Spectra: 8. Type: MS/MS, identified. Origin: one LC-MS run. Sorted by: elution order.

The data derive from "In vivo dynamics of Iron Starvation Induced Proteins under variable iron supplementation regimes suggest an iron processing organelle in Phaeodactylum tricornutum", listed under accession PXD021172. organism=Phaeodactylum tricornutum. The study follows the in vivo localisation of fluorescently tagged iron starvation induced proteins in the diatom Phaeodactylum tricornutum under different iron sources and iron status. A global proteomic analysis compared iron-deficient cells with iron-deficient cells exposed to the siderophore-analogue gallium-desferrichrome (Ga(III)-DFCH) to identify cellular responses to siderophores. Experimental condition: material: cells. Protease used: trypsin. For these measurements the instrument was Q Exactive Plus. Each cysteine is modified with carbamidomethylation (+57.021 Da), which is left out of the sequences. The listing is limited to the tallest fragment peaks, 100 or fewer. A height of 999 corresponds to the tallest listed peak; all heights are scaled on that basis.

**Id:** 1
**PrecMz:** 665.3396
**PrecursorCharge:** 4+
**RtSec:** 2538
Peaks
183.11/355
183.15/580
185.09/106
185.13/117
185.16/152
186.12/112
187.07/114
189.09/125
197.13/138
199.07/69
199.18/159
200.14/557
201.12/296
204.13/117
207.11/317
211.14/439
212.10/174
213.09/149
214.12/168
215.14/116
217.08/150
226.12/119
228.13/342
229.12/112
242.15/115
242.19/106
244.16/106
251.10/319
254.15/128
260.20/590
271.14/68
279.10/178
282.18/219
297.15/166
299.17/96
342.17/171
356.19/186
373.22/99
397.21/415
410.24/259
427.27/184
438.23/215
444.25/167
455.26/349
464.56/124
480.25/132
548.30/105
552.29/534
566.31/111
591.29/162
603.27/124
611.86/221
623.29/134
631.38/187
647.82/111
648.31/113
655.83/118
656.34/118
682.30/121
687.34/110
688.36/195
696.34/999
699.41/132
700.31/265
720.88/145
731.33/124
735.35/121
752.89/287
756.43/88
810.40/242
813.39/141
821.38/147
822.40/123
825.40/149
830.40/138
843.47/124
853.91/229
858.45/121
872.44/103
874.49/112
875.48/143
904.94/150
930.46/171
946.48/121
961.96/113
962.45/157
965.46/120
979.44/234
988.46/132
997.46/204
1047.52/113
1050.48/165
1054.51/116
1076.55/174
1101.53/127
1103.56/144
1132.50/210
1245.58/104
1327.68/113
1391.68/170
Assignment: AGVNLPLADTSDLPAM(ox)SDKDKQDIK, 99%
Theoretical neutral mass: 2657.3218 Da
Order not shown by the fragments: A1-V3, P6-L7, D9-T10, A15-M16, S17-D18, K19-D20, K21-D23, I24-K25
Fragment ions:
* 696.34 = y12++
* 260.20 = y2
* 200.14 = a3
* 397.21 = internal PLAD
* 455.26 = b5
* 228.13 = b3
* 752.89 = y13++
* 810.40 = y14++
* 853.91 = y15++
* 282.18 = internal PLA
* 438.23 = b5-NH3
* 997.46 = y18++
* 631.38 = y5
* 427.27 = a5
* 1076.55 = y9
* 342.17 = b4
* 1391.68 = y12
* 988.46 = y18-H2O++
* 464.56 = y12+++
* 735.35 = y20+++
* 1327.68 = y12-CH4SO
* 961.96 = y17++
* 874.49 = y7
* 647.82 = y11++
* 687.34 = y12-H2O++
* 242.19 = y2-H2O
* 271.14 = internal GVN

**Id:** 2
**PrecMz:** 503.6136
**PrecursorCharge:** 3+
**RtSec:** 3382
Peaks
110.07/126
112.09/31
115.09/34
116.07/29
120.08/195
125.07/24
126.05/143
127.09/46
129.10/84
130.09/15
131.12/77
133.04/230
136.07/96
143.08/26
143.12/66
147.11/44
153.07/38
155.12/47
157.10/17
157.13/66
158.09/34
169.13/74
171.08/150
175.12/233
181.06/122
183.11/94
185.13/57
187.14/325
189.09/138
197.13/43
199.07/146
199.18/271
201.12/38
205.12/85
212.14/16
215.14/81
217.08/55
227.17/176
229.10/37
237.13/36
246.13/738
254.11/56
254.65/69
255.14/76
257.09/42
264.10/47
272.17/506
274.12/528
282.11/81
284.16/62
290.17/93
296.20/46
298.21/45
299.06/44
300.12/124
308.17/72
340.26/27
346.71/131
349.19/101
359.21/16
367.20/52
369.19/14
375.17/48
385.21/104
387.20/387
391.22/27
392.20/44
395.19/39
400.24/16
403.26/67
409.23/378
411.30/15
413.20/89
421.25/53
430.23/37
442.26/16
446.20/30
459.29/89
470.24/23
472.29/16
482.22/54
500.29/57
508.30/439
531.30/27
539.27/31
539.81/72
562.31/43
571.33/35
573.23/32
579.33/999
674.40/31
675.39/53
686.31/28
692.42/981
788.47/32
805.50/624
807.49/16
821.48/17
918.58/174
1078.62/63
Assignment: ESTLCLLLAVHPR, 99%
Theoretical neutral mass: 1507.8181 Da
Order not shown by the fragments: E1-S2, T3-L4
Fragment ions:
* 579.33 = y5
* 692.42 = y6
* 246.13 = internal LC-CO
* 805.50 = y7
* 274.12 = internal LC
* 272.17 = y2
* 508.30 = y4
* 387.20 = internal LCL
* 409.23 = y3
* 187.14 = internal TL-CO
* 199.18 = internal LL-CO
* 175.12 = y1
* 133.04 = immonium C(cam)
* 227.17 = internal LL
* 918.58 = y8
* 199.07 = b2-H2O
* 189.09 = a2
* 346.71 = y6++
* 110.07 = immonium H
* 300.12 = b3-H2O
* 290.17 = y5++
* 413.20 = b4-H2O
* 205.12 = y3++
* 215.14 = internal TL
* 255.14 = y2-NH3
* 539.81 = y9++
* 308.17 = internal AVH
* 254.65 = y4++
* 403.26 = y7++
* 157.13 = internal LA-CO
* 1078.62 = y9
* 185.13 = internal LA
* 217.08 = b2
* 421.25 = internal LAVH
* 675.39 = y6-NH3
* 375.17 = internal TLC
* 298.21 = internal LLA
* 392.20 = y3-NH3
* 197.13 = internal TL-H2O
* 562.31 = y5-NH3
* 237.13 = internal VH
* 158.09 = y1-NH3
* 573.23 = b5-H2O
* 788.47 = y7-NH3
* 112.09 = immonium R-NH3
* 340.26 = internal LLL
* 531.30 = y9-NH3++
* 391.22 = y3-H2O
* 411.30 = internal LLLA

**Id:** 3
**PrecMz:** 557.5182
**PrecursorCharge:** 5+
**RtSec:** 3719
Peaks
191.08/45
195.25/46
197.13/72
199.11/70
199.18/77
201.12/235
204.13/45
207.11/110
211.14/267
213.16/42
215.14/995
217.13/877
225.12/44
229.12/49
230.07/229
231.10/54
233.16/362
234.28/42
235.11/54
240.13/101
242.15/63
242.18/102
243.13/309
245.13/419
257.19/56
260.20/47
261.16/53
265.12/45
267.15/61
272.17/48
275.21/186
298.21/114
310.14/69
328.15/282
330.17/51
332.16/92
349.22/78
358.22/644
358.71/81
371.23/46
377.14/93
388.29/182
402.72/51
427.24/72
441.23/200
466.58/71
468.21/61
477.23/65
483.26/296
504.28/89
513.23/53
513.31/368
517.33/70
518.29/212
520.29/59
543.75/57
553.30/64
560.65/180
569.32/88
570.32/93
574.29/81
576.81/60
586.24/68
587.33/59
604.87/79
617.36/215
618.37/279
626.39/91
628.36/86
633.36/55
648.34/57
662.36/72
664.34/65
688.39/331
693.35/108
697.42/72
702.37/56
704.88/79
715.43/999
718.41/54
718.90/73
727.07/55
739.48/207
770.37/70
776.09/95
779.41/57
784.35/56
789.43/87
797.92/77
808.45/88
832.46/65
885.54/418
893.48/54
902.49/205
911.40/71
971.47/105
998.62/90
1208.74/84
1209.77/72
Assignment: TLFPFSIEKGPDDKPLLGLPTELKK, 90%
Theoretical neutral mass: 2782.5521 Da
Order not shown by the fragments: T1-L2, F3-S6, I7-G10, P11-K14, P15-L16, G18-L19
Fragment ions:
* 715.43 = y6
* 215.14 = b2
* 358.22 = y6++
* 885.54 = y8
* 328.15 = internal PTE
* 618.37 = y5
* 441.23 = internal LPTE
* 275.21 = y2
* 388.29 = y3
* 693.35 = b6
* 332.16 = internal PFS
* 998.62 = y9
* 569.32 = internal PTELK
* 1208.74 = y11
* 574.29 = internal PFSIE
* 604.87 = y11++
* 349.22 = y6-H2O++
* 697.42 = y6-H2O
* 197.13 = b2-H2O
* 517.33 = y4
* 310.14 = internal PTE-H2O
* 477.23 = internal FSIE
* 832.46 = y15++
* 779.41 = b14-H2O++
* 702.37 = internal PFSIEK
* 257.19 = y2-H2O
* 893.48 = b16++
* 371.23 = internal IEK

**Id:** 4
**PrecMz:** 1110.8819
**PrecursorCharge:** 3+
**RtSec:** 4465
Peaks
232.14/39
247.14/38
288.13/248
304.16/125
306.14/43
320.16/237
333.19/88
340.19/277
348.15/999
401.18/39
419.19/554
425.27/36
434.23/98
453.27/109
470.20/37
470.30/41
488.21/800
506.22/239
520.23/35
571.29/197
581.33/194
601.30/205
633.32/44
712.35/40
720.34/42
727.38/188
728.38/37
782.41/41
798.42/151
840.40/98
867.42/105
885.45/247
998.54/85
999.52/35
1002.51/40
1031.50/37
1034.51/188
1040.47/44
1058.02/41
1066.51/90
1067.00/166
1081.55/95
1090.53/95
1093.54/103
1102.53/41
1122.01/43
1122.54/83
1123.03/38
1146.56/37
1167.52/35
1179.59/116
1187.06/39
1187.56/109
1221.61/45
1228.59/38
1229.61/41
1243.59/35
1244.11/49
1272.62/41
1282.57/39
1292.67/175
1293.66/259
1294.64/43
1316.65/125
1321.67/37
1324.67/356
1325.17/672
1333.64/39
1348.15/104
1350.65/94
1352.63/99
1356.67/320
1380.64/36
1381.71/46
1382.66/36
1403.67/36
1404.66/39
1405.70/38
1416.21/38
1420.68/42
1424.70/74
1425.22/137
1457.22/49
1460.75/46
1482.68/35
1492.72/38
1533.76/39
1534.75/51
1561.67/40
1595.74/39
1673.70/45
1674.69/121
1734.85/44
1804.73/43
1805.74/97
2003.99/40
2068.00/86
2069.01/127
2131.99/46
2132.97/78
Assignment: (ac)-SAFASLPEILQPKEEDIQM(ox)M(ox)LSAGVHTGTR, 99%
Theoretical neutral mass: 3329.6272 Da
Order not shown by the fragments: S1-F3, P7-I9, L10-Q11, P12-D16, Q18-M19, G24-V25, G28-R30
Fragment ions:
* 348.15 = b3
* 488.21 = b5-H2O
* 1325.17 = y24-CH4SO++ isotope
* 419.19 = b4
* 1324.67 = y24-CH4SO++
* 1356.67 = y24++
* 340.19 = internal LPE
* 288.13 = internal FAS-H2O
* 885.45 = y9
* 506.22 = b5
* 320.16 = a3
* 601.30 = b6-H2O
* 571.29 = y5
* 581.33 = internal PEILQ
* 1034.51 = y19-CH4SO++
* 727.38 = y7
* 1067.00 = y19++ isotope
* 798.42 = y8
* 2069.01 = y19-CH4SO isotope
* 453.27 = internal LPEI
* 1348.15 = y24-NH3++
* 1093.54 = b19++
* 434.23 = y4
* 1066.51 = y19++
* 333.19 = y3
* 2068.00 = y19-CH4SO
* 998.54 = y10
* 2131.99 = y19
* 1122.01 = y20-NH3++
* 306.14 = internal FAS
* 1420.68 = y13
* 712.35 = internal PKEEDI
* 1533.76 = y14
* 401.18 = b4-H2O
* 1187.06 = y21++

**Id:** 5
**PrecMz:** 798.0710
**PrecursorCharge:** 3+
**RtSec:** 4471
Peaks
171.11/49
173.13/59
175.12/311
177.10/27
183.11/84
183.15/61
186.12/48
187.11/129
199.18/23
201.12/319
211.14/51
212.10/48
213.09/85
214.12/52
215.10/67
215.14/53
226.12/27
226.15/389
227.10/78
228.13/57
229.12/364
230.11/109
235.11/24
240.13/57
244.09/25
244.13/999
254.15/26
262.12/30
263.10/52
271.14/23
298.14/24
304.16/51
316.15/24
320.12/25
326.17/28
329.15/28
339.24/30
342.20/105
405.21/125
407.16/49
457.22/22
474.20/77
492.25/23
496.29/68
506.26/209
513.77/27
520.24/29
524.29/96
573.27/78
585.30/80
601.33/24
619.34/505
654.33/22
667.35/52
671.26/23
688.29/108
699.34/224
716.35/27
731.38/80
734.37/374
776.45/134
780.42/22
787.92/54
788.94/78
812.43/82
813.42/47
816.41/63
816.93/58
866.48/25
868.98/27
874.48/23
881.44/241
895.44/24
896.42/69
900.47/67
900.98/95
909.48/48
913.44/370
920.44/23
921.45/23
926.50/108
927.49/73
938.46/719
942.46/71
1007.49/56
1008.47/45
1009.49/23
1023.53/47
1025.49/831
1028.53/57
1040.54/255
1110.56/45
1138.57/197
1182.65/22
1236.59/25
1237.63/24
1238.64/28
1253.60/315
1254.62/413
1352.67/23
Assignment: LDLPKPDFNVDLSGFDLTTER, 99%
Theoretical neutral mass: 2391.1958 Da
Order not shown by the fragments: L1-D2, P4-K5, P6-F8
Fragment ions:
* 1025.49 = y9
* 938.46 = y8
* 619.34 = y5
* 226.15 = internal PK
* 734.37 = y6
* 913.44 = y16++
* 229.12 = b2
* 201.12 = a2
* 1253.60 = y11
* 175.12 = y1
* 1040.54 = b9
* 881.44 = y7
* 699.34 = internal PKPDFN
* 506.26 = y4
* 1138.57 = y10
* 187.11 = internal VD-CO
* 405.21 = y3
* 688.29 = internal PDFNVD
* 926.50 = b8
* 342.20 = b3
* 213.09 = internal PD
* 585.30 = internal PKPDF
* 573.27 = internal PDFNV
* 474.20 = internal PDFN
* 215.10 = internal VD
* 183.15 = internal LP-CO
* 1007.49 = y9-H2O
* 215.14 = internal LT
* 214.12 = internal NV
* 263.10 = internal DF
* 304.16 = y2
* 211.14 = internal LP
* 407.16 = internal SGFD
* 186.12 = internal NV-CO
* 909.48 = b8-NH3
* 1008.47 = y9-NH3
* 339.24 = internal LPK
* 262.12 = internal FN
* 326.17 = internal DLP
* 329.15 = internal NVD
* 716.35 = y6-H2O
* 320.12 = internal GFD
* 316.15 = internal DLS
* 601.33 = y5-H2O
* 298.14 = internal DLS-H2O
* 235.11 = internal DF-CO
* 1352.67 = y12
* 921.45 = y8-H2O isotope
* 920.44 = y8-H2O

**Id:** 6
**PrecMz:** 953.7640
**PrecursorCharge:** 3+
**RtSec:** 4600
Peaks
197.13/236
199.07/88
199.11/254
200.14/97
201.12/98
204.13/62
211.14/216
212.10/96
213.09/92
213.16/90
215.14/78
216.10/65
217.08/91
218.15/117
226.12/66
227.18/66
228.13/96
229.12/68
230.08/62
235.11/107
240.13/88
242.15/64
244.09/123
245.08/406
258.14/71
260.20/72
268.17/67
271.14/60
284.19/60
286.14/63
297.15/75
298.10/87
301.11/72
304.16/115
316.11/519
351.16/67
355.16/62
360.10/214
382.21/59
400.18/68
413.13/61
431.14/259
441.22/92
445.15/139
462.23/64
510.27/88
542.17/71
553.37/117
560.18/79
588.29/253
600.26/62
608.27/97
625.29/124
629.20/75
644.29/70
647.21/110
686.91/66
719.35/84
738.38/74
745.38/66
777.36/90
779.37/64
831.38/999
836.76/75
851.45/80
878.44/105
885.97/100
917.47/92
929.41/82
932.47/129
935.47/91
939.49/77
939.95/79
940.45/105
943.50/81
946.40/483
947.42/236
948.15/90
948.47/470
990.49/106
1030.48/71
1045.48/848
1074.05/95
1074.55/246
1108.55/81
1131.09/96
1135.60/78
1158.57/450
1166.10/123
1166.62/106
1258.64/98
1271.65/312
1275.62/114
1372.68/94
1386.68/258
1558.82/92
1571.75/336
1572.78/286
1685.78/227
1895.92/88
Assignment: (ac)-SADEDSSETPINGQDLIVDGWFHER, 98%
Theoretical neutral mass: 2858.2631 Da
Order not shown by the fragments: S1-D3, S7-T9, P10-I11, G13-Q14, G20-W21, E24-R25
Fragment ions:
* 831.38 = y6
* 1045.48 = y8
* 316.11 = b3
* 946.40 = y7
* 948.47 = y16++
* 1158.57 = y9
* 245.08 = internal DE
* 1571.75 = y13
* 1271.65 = y10
* 431.14 = internal ADED
* 1386.68 = y11
* 199.11 = internal TP
* 588.29 = y4
* 1685.78 = y14
* 211.14 = internal PI
* 360.10 = internal DED
* 445.15 = b4
* 625.29 = internal PINGQD
* 244.09 = internal QD
* 304.16 = y2
* 647.21 = b6
* 990.49 = y17-NH3++
* 940.45 = y16-NH3++ isotope
* 201.12 = internal DL-CO
* 200.14 = internal IN-CO
* 228.13 = internal IN
* 441.22 = y3
* 217.08 = internal SE
* 213.16 = internal IV
* 777.36 = y13-H2O++
* 510.27 = internal PINGQ
* 1895.92 = y16
* 199.07 = internal SE-H2O
* 298.10 = b3-H2O
* 939.95 = y16-NH3++
* 560.18 = b5
* 629.20 = b6-H2O
* 301.11 = internal GQD
* 542.17 = b5-H2O
* 229.12 = internal DL
* 227.18 = internal LI
* 216.10 = internal QD-CO
* 286.14 = y4-NH3++
* 600.26 = internal WFHE
* 382.21 = internal PING

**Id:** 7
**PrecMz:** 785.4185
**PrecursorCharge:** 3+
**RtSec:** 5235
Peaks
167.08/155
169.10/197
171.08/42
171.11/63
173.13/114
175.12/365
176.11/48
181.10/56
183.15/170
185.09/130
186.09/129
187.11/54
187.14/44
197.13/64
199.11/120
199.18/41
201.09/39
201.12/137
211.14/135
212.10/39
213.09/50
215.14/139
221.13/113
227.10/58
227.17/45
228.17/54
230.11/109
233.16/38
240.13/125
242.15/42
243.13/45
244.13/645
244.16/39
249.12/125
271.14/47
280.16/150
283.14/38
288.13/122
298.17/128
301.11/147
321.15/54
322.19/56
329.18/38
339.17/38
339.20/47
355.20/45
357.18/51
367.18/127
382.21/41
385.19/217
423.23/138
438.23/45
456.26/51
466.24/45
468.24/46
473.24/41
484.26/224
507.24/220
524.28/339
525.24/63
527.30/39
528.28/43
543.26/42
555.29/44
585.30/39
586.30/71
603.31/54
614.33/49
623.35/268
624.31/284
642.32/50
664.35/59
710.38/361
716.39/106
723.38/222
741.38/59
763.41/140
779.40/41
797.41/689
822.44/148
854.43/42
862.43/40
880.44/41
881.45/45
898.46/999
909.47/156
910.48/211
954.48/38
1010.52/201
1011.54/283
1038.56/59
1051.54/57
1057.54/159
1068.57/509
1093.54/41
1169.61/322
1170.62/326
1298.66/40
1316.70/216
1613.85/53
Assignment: VSAPTWVPSIFTGITSSVTTFR, 99%
Theoretical neutral mass: 2353.2318 Da
Order not shown by the fragments: V1-S2, A3-P4, T5-W6, P8-I10
Fragment ions:
* 898.46 = y8
* 797.41 = y7
* 1068.57 = y10
* 175.12 = y1
* 710.38 = y6
* 524.28 = y4
* 1170.62 = y11 isotope
* 1169.61 = y11
* 624.31 = b6-H2O
* 1011.54 = y9
* 623.35 = y5
* 723.38 = b7-H2O
* 385.19 = internal PTW
* 169.10 = b2-H2O
* 167.08 = internal PS-H2O
* 280.16 = internal PSI-H2O
* 215.14 = internal IT
* 423.23 = y3
* 201.12 = internal SI
* 185.09 = internal PS
* 298.17 = internal PSI
* 367.18 = internal PTW-H2O
* 240.13 = b3-H2O
* 249.12 = internal FT
* 288.13 = internal TW
* 199.11 = internal PT
* 173.13 = internal SI-CO
* 221.13 = internal FT-CO
* 197.13 = internal VP
* 171.11 = internal GI
* 741.38 = b7
* 1038.56 = b10
* 1051.54 = y10-NH3
* 181.10 = internal PT-H2O
* 322.19 = y2
* 187.11 = b2
* 603.31 = internal PSIFTG
* 1613.85 = y15
* 357.18 = internal SAPT
* 642.32 = b6
* 614.33 = a6
* 355.20 = b4
* 881.45 = y8-H2O isotope
* 438.23 = b5-H2O
* 187.14 = internal IT-CO
* 880.44 = y8-H2O
* 1298.66 = y12-H2O

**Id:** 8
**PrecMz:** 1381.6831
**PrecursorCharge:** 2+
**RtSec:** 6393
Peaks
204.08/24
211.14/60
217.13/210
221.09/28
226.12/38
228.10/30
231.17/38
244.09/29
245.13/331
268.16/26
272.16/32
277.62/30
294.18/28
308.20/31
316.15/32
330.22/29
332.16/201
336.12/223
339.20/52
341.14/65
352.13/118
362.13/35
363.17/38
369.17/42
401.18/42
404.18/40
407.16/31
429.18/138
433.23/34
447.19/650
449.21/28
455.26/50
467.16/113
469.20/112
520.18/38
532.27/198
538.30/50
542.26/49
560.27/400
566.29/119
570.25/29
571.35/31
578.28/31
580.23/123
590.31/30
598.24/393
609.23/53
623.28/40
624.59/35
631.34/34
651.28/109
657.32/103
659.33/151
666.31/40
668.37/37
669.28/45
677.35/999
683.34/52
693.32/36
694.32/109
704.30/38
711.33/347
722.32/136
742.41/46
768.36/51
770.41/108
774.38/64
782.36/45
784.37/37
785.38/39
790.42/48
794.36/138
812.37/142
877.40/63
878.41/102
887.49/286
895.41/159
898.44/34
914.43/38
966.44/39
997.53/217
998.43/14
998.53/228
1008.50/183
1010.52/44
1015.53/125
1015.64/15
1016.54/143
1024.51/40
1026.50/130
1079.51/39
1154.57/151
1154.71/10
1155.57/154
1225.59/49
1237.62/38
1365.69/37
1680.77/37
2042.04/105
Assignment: DGYMLAAPGGEGAEITTIQPLPFSDLV, 90%
Theoretical neutral mass: 2761.3520 Da
Order not shown by the fragments: D1-Y3, P8-I18, P20-L21, P22-F23, S24-D25, L26-V27
Fragment ions:
* 677.35 = y6
* 447.19 = internal PFSD
* 560.27 = internal PFSDL
* 887.49 = y8
* 998.53 = y9-H2O isotope
* 336.12 = b3
* 997.53 = y9-H2O
* 332.16 = internal PFS
* 659.33 = y6-H2O
* 1016.54 = y9 isotope
* 722.32 = b7
* 1015.53 = y9
* 580.23 = b5
* 352.13 = internal GYM
* 467.16 = b4
* 469.20 = internal PGGEGA
* 694.32 = a7
* 651.28 = b6
* 657.32 = internal PLPFSD
* 341.14 = internal PGGE
* 339.20 = internal IQP
* 455.26 = internal PLPF
* 231.17 = y2
* 226.12 = internal APG
* 704.30 = b7-H2O
* 433.23 = y4
* 316.15 = internal SDL
* 308.20 = internal PLP
* 244.09 = internal GGE